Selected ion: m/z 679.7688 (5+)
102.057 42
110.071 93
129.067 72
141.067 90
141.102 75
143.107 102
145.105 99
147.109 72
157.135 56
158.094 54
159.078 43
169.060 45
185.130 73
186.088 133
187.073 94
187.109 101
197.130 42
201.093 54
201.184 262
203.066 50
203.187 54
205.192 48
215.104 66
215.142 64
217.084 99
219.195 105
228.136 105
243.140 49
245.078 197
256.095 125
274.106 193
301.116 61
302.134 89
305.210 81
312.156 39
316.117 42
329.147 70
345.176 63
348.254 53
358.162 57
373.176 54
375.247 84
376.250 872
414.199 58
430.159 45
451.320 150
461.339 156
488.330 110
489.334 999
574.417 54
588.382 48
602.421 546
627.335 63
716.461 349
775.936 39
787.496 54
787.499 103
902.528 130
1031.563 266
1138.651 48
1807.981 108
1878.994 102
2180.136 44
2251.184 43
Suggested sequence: [+304.2054]-ALINADELASDVAGAEALLDRHQEHK[+304.2054]
Posterior probability: 0.99
Other possibilities: nothing close
Modifications: an iTRAQ 8-plex tag on the N-terminus and an iTRAQ 8-plex tag on K26
Molecular formula: C132[13C]14H240N42[15N]2O48
Calculated mass: 3393.8102 Da
Share of listed intensity explained: 80%
From protein: Spectrin alpha chain, non-erythrocytic 1 (SPTAN1, Q13813)
Measured neutral mass: 3393.808 Da
Fragment assignments: 489.334 [b2], 376.250 [b1], 602.421 [b3], 716.461 [b4], 1031.563 [b7], 245.078 [int(DE)], 274.106 [int(ASD)], 461.339 [a2], 451.320 [y1], 186.088 [int(NA)], 902.528 [b6], 256.095 [int(ASD-H2O)], 1807.981 [y13], 228.136 [int(IN)], 787.499 [b5], 1878.994 [y14], 187.109 [int(DV-CO)], 217.084 [int(DE-CO)], 187.073 [int(AD)], 110.071 [H immonium], 141.067 [int(AS-H2O)], 302.134 [int(SDV)], 185.130 [int(LA)], 129.067 [int(AG)], 329.147 [int(AGAE)], 215.104 [int(DV)], 627.335 [y7^2+], 301.116 [int(NAD)], 414.199 [int(INAD)], 358.162 [int(DEL)], 157.135 [int(LA-CO)], 158.094 [int(NA-CO)], 574.417 [a3], 348.254 [a1], 203.066 [int(SD)], 588.382 [y2], 1138.651 [y6], 430.159 [int(NADE)], 2180.136 [y17], 2251.184 [y18], 159.078 [int(AS)], 316.117 [int(ADE)], 775.936 [y10^2+]

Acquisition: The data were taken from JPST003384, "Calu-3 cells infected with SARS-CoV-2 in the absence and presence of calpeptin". The sample was obtained from Homo sapiens. Sample conditions: strain: Calu-3; material: cells. The sample was digested using trypsin. The instrument was TripleTOF 5600.